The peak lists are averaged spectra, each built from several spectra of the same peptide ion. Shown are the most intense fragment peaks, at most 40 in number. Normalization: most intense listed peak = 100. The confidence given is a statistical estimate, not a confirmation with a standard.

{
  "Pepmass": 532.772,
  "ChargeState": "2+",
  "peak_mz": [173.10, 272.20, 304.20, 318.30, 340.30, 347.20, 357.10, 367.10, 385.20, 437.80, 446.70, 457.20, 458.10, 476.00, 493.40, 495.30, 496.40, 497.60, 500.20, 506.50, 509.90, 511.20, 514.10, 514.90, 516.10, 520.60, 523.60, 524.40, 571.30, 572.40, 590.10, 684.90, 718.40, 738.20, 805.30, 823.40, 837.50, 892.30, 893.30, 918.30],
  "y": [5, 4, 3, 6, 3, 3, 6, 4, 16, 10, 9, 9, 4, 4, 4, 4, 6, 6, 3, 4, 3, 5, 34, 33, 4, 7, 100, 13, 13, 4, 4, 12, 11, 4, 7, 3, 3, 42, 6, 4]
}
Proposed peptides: {"TASSFNPNVK": 0.99}
Elemental formula: C46H73N13O16 | Matched intensity: 55% | Bond coverage: 6 of 9 | Species: Schizosaccharomyces pombe
Peak identities: 173.10 (b2), 347.20 (b4), 437.80 (y8-H2O++), 446.70 (y8++), 457.20 (y4), 458.10 (y4 iso1), 476.00 (b5-H2O), 523.60 (parent-H2O++), 571.30 (y5), 572.40 (y5 iso1), 590.10 (b6-H2O), 718.40 (y6), 805.30 (y7), 892.30 (y8), 893.30 (y8 iso1), 918.30 (b9)

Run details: Species of origin: Schizosaccharomyces pombe. Precursors were fragmented using CID. Fragments were measured at unit resolution, so match them within 0.5 m/z.